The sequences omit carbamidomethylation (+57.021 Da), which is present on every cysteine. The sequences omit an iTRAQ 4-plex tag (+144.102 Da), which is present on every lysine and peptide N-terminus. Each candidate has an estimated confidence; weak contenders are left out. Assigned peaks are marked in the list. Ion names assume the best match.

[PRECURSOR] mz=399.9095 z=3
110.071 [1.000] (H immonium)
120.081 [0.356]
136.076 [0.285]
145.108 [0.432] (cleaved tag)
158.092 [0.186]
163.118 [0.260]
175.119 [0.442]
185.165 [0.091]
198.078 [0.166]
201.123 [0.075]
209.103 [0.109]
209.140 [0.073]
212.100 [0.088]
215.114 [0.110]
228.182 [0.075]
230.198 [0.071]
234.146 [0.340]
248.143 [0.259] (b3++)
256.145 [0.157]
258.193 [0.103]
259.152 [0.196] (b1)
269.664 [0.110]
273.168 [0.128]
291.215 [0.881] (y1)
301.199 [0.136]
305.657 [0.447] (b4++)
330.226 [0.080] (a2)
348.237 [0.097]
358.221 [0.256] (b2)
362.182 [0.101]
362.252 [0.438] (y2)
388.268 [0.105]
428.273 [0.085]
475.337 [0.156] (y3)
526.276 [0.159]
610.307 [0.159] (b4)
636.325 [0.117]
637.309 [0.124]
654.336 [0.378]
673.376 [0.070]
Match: NVHDLLAK
P(correct): 99%
Cleavages seen: 7 of 7

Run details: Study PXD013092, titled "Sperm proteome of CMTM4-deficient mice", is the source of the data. The material is from Mus musculus. Experimental condition: material: sperm; itraq mix: Cmtm4 knockout and wild type. The protein sample was treated with trypsin for digestion. The measurements were made on Q Exactive.